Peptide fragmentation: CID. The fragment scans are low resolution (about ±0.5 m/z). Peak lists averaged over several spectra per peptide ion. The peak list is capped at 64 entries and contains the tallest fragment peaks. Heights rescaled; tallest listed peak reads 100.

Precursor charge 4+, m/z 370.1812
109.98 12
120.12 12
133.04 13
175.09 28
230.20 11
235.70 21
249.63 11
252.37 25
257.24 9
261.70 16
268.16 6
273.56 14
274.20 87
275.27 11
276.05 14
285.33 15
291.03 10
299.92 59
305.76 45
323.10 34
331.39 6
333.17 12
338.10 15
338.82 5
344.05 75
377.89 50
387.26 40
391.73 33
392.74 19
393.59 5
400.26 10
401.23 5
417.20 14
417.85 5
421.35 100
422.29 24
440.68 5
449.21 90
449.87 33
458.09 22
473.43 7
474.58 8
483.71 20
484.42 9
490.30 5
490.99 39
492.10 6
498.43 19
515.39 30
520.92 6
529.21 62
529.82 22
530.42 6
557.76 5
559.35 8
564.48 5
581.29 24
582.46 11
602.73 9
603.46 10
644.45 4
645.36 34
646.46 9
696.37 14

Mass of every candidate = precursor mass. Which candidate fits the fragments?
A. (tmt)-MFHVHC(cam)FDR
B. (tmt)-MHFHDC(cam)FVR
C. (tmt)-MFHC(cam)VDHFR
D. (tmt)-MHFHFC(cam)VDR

Answer: B, (tmt)-MHFHDC(cam)FVR.

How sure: 99%
Fragment matches: 175.09 y1; 274.20 y2; 421.35 y3; 581.29 y4; 696.37 y5; 417.20 y6(2+); 490.99 y7(2+); 559.35 y8(2+); 498.43 b2; 249.63 b2(2+); 645.36 b3; 323.10 b3(2+); 391.73 b4(2+); 449.21 b5(2+); 299.92 b5(3+); 529.21 b6(2+); 602.73 b7(2+); 333.17 a1; 109.98 imm H; 120.12 imm F; 422.29 y3 isotope; 582.46 y4 isotope; 646.46 b3 isotope